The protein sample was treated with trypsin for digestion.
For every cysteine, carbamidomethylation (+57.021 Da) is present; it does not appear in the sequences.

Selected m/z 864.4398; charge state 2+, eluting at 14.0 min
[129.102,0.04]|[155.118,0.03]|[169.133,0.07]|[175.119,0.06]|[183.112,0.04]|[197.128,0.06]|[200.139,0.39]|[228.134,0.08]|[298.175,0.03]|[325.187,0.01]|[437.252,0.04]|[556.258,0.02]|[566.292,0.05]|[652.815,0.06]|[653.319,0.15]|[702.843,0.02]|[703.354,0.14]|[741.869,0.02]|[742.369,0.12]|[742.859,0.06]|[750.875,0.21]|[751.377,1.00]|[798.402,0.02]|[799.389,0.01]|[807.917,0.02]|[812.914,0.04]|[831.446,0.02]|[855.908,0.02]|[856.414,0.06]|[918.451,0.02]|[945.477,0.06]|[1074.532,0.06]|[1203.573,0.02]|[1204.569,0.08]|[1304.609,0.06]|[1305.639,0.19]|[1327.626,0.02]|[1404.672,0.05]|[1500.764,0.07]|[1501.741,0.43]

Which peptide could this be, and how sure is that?
NIPVTEENKHEYVR
Conf.: secure

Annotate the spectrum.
{"175.119": "y1", "200.139": "a2", "228.134": "b2", "298.175": "PVT internal", "325.187": "b3", "437.252": "y3", "556.258": "PVTEE internal", "566.292": "y4", "652.815": "y10(2+)", "703.354": "y5", "741.869": "y12-H2O(2+)", "750.875": "y12(2+)", "831.446": "y6", "1074.532": "y8", "1203.573": "y9", "1304.609": "y10"}

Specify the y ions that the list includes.
y1, y3, y4, y5, y6, y8, y9, y10 and y12.

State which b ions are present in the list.
b2 and b3.

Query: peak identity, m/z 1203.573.
Assignment for m/z 1203.573: y9, i.e. the last 9 residues (EENKHEYVR), charge 1+.